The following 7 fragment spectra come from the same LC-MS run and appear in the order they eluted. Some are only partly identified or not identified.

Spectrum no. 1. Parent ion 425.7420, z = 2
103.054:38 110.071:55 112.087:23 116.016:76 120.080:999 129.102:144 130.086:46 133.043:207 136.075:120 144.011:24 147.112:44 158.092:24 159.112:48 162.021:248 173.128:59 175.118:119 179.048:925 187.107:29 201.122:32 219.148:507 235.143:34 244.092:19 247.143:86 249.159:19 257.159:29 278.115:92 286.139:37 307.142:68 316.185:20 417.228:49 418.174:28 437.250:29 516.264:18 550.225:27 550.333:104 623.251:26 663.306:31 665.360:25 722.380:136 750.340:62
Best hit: KGDIYVR (0.90)
Theoretical neutral mass: 849.4709 Da | Mass error: -1.6 ppm | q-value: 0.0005 | Protein's organism: Brugia malayi | Precursor neutral mass: 849.469 Da
Peak assignments: 112.087 (immonium R-NH3), 136.075 (immonium Y), 158.092 (y1-NH3), 175.118 (y1), 257.159 (y2-NH3), 417.228 (precursor-NH3^2), 437.250 (y3), 550.333 (y4), 665.360 (y5), 722.380 (y6)

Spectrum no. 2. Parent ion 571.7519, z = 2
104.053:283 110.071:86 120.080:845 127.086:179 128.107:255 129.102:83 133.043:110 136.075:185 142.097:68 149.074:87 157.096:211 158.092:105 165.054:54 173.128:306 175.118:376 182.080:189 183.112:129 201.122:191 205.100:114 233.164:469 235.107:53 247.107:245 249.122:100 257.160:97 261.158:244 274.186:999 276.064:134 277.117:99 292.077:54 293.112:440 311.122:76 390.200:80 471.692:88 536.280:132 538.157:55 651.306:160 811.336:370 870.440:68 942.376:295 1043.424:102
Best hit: VTMC[+57.0215]DFDVR (0.99)
Theoretical neutral mass: 1141.4896 Da | Mass error: -0.3 ppm | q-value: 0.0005 | Protein's organism: Brugia malayi | Precursor neutral mass: 1141.489 Da
Peak assignments: 104.053 (immonium M), 120.080 (immonium F), 133.043 (immonium C(cam)), 158.092 (y1-NH3), 173.128 (a2), 175.118 (y1), 183.112 (b2-H2O), 201.122 (b2), 257.160 (y2-NH3), 274.186 (y2), 276.064 (internal C[+57.0215]D), 292.077 (internal MC[+57.0215]), 471.692 (y7^2), 536.280 (y4), 538.157 (internal C[+57.0215]DFD), 651.306 (y5), 811.336 (y6), 942.376 (y7), 1043.424 (y8)

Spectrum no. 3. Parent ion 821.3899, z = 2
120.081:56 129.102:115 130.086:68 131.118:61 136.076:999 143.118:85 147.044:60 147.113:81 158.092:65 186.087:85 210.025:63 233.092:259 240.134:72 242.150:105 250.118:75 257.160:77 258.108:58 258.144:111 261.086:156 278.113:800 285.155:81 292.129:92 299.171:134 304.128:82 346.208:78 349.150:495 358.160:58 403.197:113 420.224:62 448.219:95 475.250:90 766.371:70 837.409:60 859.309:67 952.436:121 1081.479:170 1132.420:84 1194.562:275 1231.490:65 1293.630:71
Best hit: YNAVLEDAYQEAQK (0.99)
Theoretical neutral mass: 1640.7682 Da | Mass error: -1.8 ppm | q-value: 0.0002 | Protein's organism: Brugia malayi | Precursor neutral mass: 1640.765 Da
Peak assignments: 129.102 (y1-H2O), 130.086 (y1-NH3), 136.076 (immonium Y), 147.113 (y1), 158.092 (internal NA-CO), 186.087 (internal NA), 250.118 (a2), 257.160 (y2-H2O), 258.108 (internal QE), 258.144 (y2-NH3), 261.086 (b2-NH3), 278.113 (b2), 285.155 (internal NAV), 292.129 (internal YQ), 346.208 (y3), 349.150 (b3), 358.160 (internal LED), 420.224 (a4), 448.219 (b4), 475.250 (y4), 766.371 (y6), 837.409 (y7), 952.436 (y8), 1081.479 (y9), 1194.562 (y10), 1293.630 (y11)

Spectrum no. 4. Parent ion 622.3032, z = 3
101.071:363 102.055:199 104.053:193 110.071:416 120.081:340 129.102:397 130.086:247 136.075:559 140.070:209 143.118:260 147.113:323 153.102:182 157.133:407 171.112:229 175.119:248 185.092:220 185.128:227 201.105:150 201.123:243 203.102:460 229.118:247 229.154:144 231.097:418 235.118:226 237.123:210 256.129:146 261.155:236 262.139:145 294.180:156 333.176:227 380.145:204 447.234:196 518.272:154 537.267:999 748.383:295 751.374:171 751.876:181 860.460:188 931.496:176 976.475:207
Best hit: VATYDLEPPMSSAAVADK (0.90)
Theoretical neutral mass: 1863.8924 Da | Mass error: -2.5 ppm | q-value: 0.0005 | Precursor neutral mass: 1863.888 Da
Peak assignments: 102.055 (immonium E), 104.053 (immonium M), 129.102 (y1-H2O), 130.086 (y1-NH3), 136.075 (immonium Y), 143.118 (a2), 147.113 (y1), 153.102 (b2-H2O), 171.112 (b2), 262.139 (y2), 333.176 (y3), 380.145 (internal TYD), 537.267 (y11^2), 748.383 (y8), 976.475 (y10)

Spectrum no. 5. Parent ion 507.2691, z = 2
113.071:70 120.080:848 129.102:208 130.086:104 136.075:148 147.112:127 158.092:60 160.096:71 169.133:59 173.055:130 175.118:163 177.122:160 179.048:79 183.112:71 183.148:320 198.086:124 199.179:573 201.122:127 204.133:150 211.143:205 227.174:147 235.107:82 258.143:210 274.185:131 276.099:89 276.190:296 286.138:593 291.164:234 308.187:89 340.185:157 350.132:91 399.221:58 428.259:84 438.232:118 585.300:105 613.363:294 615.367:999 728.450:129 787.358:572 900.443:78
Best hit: LLSDFFSGK (0.99)
Theoretical neutral mass: 1012.5229 Da | Mass error: +0.7 ppm | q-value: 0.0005 | Precursor neutral mass: 1012.524 Da
Peak assignments: 120.080 (immonium F), 129.102 (y1-H2O), 130.086 (y1-NH3), 147.112 (y1), 199.179 (a2), 204.133 (y2), 227.174 (b2), 291.164 (y3), 350.132 (internal SDF), 438.232 (y4), 585.300 (y5), 787.358 (y7), 900.443 (y8)

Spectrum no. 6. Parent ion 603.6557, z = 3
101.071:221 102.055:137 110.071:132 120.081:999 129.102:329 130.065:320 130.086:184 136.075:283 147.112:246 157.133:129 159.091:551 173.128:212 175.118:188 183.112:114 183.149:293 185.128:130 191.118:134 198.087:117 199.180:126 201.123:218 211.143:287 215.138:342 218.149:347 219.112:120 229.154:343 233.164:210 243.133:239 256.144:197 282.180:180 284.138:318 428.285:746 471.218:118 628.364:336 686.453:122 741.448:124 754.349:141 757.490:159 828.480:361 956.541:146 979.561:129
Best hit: LENNPWVQSLAEPLAK (0.99)
Theoretical neutral mass: 1807.9468 Da | Mass error: -0.9 ppm | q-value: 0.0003 | Protein's organism: Brugia malayi | Precursor neutral mass: 1807.945 Da
Peak assignments: 101.071 (immonium Q), 102.055 (immonium E), 129.102 (y1-H2O), 130.086 (y1-NH3), 147.112 (y1), 157.133 (internal LA-CO), 159.091 (immonium W), 183.149 (internal PL-CO), 185.128 (internal LA), 201.123 (y2-NH3), 211.143 (internal PL), 215.138 (a2), 218.149 (y2), 243.133 (b2), 256.144 (internal PW-CO), 282.180 (internal PLA), 284.138 (internal PW), 428.285 (y4), 471.218 (b4), 628.364 (y6), 741.448 (y7), 754.349 (b6), 828.480 (y8), 956.541 (y9)

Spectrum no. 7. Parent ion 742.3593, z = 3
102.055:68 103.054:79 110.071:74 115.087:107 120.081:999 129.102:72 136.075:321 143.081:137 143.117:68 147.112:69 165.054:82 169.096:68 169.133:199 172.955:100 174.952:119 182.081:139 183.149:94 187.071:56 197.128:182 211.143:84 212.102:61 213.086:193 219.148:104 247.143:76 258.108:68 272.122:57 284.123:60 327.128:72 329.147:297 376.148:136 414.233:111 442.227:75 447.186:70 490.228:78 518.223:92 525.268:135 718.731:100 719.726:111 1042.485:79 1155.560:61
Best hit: VFVGGLPNDASSEELEEAFSK (0.60) / another sequence or form (0.40)
Precursor neutral mass: 2224.056 Da
Peak assignments: 102.055 (immonium E), 120.081 (immonium F), 129.102 (y1-H2O), 147.112 (y1), 219.148 (a2), 247.143 (b2), 327.128 (internal PND)

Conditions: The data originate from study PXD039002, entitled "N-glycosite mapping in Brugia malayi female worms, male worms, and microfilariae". The biological material was derived from Brugia malayi. Sample conditions: material: microfilariae; time: microfilariae; treatment: PNGase F deglycosylation in 18O water; extract: total tryptic peptides (no enrichment). Digestion was done with trypsin. MS2 spectra: HCD, acquired on Q Exactive.